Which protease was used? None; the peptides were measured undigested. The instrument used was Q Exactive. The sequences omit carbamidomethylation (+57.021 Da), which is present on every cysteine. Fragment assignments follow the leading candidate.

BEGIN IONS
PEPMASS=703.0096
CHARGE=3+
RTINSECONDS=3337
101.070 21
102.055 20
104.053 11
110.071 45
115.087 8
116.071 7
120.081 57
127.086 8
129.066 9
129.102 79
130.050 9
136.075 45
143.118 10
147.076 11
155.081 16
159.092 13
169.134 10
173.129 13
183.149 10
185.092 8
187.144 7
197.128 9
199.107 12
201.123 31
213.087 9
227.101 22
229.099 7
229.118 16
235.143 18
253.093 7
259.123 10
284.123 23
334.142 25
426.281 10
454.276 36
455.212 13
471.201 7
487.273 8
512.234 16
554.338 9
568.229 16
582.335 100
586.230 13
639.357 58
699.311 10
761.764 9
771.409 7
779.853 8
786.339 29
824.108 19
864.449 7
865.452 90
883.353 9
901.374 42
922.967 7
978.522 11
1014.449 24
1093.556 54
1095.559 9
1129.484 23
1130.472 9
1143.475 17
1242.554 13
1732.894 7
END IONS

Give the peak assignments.
y3 at 334.142 | y4 at 471.201 | y5 at 586.230 | y6 at 699.311 | y7 at 786.339 | y8 at 901.374 | y9 at 1014.449 | y10 at 1129.484 | y11 at 1242.554 | b4 at 454.276 | b5 at 582.335 | b6 at 639.357 | b8 at 865.452 | b9 at 978.522 | b10 at 1093.556 | y4-H2O(2+) at 227.101 | y5-H2O at 568.229 | y8-H2O at 883.353 | a4 at 426.281 | a5 at 554.338 | internal GP-CO at 127.086 | internal GP at 155.081 | internal SI-CO at 173.129 | internal SP at 185.092 | internal SI at 201.123 | internal PM at 229.099 | internal LD at 229.118 | internal DH at 253.093 | internal GPE at 284.123 | internal PELD at 455.212 | imm. Q at 101.070 | imm. E at 102.055 | imm. M at 104.053 | imm. H at 110.071

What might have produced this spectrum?
RSPLQGPELDLDSIDHPMS
Estimated confidence: 0.99

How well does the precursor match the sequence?
Expected m/z 703.0090; deviation +0.9 ppm.

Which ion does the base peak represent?
m/z 582.335: b5, the first 5 residues (RSPLQ), charge 1+.